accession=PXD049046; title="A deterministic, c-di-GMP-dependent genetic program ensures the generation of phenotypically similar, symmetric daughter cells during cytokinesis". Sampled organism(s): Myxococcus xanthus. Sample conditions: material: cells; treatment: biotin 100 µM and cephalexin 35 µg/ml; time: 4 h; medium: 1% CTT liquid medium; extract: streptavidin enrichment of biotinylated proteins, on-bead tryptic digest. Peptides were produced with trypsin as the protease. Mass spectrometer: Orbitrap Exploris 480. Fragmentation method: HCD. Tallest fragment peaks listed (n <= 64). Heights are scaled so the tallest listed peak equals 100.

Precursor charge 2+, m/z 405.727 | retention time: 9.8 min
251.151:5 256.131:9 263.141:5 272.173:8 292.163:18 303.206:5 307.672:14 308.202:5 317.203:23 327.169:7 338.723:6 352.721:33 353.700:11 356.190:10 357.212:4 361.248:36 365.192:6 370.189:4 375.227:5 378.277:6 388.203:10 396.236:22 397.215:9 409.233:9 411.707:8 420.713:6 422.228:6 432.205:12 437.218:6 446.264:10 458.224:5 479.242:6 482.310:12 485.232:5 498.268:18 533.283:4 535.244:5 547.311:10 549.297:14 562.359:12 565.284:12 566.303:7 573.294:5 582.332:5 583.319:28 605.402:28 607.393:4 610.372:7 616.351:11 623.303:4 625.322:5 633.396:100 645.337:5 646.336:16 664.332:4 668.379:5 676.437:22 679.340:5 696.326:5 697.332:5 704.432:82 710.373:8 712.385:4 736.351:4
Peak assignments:
  375.227 y3
  446.264 y4
  583.319 y5
  292.163 y5^2+
  365.192 b3
  664.332 b6
  357.212 y3-H2O
  566.303 y5-NH3
  646.336 b6-H2O
  397.215 prec-NH3^2+
Possible identities:
* NLHAEVK (prob. 90%)
Measured neutral mass: 809.439 Da